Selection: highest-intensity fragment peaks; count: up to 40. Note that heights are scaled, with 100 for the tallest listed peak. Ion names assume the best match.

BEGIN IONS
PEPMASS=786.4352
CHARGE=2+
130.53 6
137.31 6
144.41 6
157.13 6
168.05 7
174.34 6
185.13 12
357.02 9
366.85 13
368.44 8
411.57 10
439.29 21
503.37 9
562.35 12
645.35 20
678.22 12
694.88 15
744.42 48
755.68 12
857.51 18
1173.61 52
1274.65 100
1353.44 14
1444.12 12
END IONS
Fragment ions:
645.35	y_6
744.42	y_7 +V
857.51	y_8 +I
1173.61	y_11 +DNS
1274.65	y_12 +T
185.13	b_2 +IA
157.13	a_2
Ranked matches: {"IALTDNSIVEQALGK": "90%"}
Precursor error: -0.5 ppm
Intensity explained: 59%
Backbone bonds with an ion: 6 of 14
From protein: Large ribosomal subunit protein uL30y (RPL7B, P60040)
Residues: 161-175
Organism: Arabidopsis thaliana

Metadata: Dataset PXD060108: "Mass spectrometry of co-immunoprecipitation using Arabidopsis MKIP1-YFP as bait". The sample was sourced from Arabidopsis thaliana. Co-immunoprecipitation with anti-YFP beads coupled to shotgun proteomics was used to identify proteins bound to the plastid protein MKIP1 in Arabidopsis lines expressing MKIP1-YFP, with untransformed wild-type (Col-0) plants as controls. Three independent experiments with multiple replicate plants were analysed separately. Sample details: strain: Col-0; extract: anti-YFP co-immunoprecipitate. The enzyme used for digestion was trypsin. The peptides were measured on Q Exactive. Fragment m/z values are singly charged equivalents where a charge could be assigned, and as recorded otherwise.